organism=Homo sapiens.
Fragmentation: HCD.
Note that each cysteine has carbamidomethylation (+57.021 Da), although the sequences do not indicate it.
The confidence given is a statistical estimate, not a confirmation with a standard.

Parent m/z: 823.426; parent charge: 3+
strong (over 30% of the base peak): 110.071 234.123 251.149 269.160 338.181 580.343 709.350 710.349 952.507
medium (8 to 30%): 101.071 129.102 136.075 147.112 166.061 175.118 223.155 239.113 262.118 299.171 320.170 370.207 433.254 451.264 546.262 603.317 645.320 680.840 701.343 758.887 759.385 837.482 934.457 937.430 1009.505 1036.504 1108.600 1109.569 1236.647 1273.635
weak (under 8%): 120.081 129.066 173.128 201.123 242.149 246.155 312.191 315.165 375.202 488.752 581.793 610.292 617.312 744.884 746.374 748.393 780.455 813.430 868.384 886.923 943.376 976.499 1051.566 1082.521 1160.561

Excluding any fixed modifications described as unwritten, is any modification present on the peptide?
Yes, the peptide bears deamidation on N16.

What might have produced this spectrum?
LHSLPQHYQGAGAGVN(deam)GTVPLTHI - 0.99

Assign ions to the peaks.
101.07 immonium Q | 110.07 immonium H | 129.07 internal GA | 136.08 immonium Y | 173.13 internal SL-CO | 201.12 internal SL | 223.16 a2 | 239.11 internal TH | 242.15 y4++ | 251.15 b2 | 269.16 y2 | 312.19 internal PLT | 320.17 b3-H2O | 338.18 b3 | 370.21 y3 | 433.25 b4-H2O | 451.26 b4 | 488.75 b8++ | 580.34 y5 | 645.32 b12++ | 680.84 b13++ | 709.35 b14++ | 758.89 b15++ | 759.39 b15++ M+1 | 780.46 y7 | 813.43 b7 | 837.48 y8 | 886.92 b18-NH3++ | 952.51 y9 | 976.50 b8 | 1009.51 y20++ | 1051.57 y10 | 1108.60 y11 | 1109.57 y22++ | 1236.65 y13

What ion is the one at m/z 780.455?
That peak, m/z 780.455, is y7: the last 7 residues (TVPLTHI), charge 1+.